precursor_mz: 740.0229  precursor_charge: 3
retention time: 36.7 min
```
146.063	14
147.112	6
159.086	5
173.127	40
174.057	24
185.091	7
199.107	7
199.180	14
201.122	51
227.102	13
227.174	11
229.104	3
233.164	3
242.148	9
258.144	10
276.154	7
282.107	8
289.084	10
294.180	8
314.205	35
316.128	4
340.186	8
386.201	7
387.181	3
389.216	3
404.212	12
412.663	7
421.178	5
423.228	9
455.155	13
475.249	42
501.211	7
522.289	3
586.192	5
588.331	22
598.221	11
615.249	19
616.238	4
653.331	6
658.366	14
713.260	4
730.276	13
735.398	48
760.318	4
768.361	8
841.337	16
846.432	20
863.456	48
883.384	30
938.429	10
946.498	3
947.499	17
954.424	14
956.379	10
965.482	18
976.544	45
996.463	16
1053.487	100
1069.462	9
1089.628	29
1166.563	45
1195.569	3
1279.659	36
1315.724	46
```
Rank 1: [Acetyl]-MDPSMANNPELLQFLAQEK (confident)
Modified residues: acetylation on the N-terminus | Calculated mass: 2217.0446 Da | Error: +1.0 ppm | Explained intensity: 51% | Cleavages seen: 12 of 18 | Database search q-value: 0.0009 | Source protein: Mitochondrial import inner membrane translocase subunit TIM8 (TIM8, Q9XGY4) | Species: Arabidopsis thaliana | Measured neutral mass: 2217.047 Da | Order taken from the database: P3-N8, P9-E10
Peak assignments:
```
146.063	14 <a1>
147.112	6 <y1>
159.086	5 <unknown>
173.127	40 <unknown>
174.057	24 <b1>
185.091	7 <int PS>
199.107	7 <int PE-CO>
199.180	14 <int LL-CO>
201.122	51 <unknown>
227.102	13 <int PE>
227.174	11 <int LL>
229.104	3 <unknown>
233.164	3 <unknown>
242.148	9 <int LQ>
258.144	10 <y2-H2O>
276.154	7 <y2>
282.107	8 <unknown>
289.084	10 <b2>
294.180	8 <unknown>
314.205	35 <unknown>
316.128	4 <unknown>
340.186	8 <int PEL>
386.201	7 <y3-H2O>
387.181	3 <y3-NH3>
389.216	3 <int LQF>
404.212	12 <y3>
412.663	7 <unknown>
421.178	5 <unknown>
423.228	9 <y7-H2O^2>
455.155	13 <b4-H2O>
475.249	42 <y4>
501.211	7 <int PSMAN>
522.289	3 <unknown>
586.192	5 <b5-H2O>
588.331	22 <y5>
598.221	11 <unknown>
615.249	19 <int PSMANN>
616.238	4 <unknown>
653.331	6 <unknown>
658.366	14 <y11^2>
713.260	4 <unknown>
730.276	13 <unknown>
735.398	48 <y6>
760.318	4 <unknown>
768.361	8 <unknown>
841.337	16 <unknown>
846.432	20 <y7-NH3>
863.456	48 <y7>
883.384	30 <unknown>
938.429	10 <unknown>
946.498	3 <unknown>
947.499	17 <unknown>
954.424	14 <unknown>
956.379	10 <unknown>
965.482	18 <y17^2>
976.544	45 <y8>
996.463	16 <unknown>
1053.487	100 <unknown>
1069.462	9 <unknown>
1089.628	29 <y9>
1166.563	45 <unknown>
1195.569	3 <unknown>
1279.659	36 <unknown>
1315.724	46 <y11>
```
Probably co-isolated: TVLLGIDDMDIFK (2+), giving 201.122 [b2]; 294.180 [y2]; 314.205 [b3]; 522.289 [y4]; 653.331 [y5]; 768.361 [y6]; 883.384 [y7]; 996.463 [y8]; 1053.487 [y9]; 1166.563 [y10]; 1279.659 [y11]

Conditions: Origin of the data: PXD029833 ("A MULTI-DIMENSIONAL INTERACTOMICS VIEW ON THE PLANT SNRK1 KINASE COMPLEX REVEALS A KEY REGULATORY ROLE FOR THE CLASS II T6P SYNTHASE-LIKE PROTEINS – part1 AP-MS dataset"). Organism of origin: Arabidopsis thaliana. The digesting enzyme was trypsin.